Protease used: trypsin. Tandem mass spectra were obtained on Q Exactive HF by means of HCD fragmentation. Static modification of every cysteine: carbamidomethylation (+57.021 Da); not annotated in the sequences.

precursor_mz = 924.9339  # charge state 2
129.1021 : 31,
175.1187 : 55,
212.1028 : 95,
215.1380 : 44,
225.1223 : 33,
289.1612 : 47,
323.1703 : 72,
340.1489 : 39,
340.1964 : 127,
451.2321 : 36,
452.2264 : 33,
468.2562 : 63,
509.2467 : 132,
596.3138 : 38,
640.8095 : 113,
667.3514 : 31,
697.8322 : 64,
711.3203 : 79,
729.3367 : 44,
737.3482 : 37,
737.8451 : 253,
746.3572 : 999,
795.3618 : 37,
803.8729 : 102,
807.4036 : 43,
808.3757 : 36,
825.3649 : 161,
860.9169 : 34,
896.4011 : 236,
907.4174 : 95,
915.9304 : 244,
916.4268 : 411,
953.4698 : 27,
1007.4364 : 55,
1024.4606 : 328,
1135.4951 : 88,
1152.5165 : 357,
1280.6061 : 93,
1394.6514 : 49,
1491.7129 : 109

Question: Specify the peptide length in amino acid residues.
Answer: Number of residues: 15.

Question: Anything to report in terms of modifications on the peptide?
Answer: Yes - oxidation on W11.

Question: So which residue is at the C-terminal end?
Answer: Arginine [R].

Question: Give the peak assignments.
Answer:
175.1187,y1
289.1612,y2
452.2264,y3
509.2467,y4
711.3203,y5
825.3649,y6
896.4011,y7
1024.4606,y8
1152.5165,y9
1280.6061,y10
640.8095,y10^2
1394.6514,y11
697.8322,y11^2
1491.7129,y12
746.3572,y12^2
803.8729,y13^2
953.4698,b8
1007.4364,y8-NH3
1135.4951,y9-NH3
737.8451,y12-NH3^2
795.3618,y13-NH3^2
225.1223,b2-H2O
340.1489,b3-H2O
807.4036,b7-H2O
808.3757,b7-NH3
215.1380,a2
915.9304,p-H2O^2
916.4268,p-NH3^2
212.1028,internal-PN
340.1964,internal-PNK
468.2562,internal-PNKQ
596.3138,internal-PNKQQ
667.3514,internal-PNKQQA

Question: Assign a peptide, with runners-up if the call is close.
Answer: {"ELDPNKQQANW(ox)GYNR": "90%"}

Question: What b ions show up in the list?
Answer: b8.

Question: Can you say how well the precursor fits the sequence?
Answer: theoretical_mz=924.9348; error=-1.0 ppm.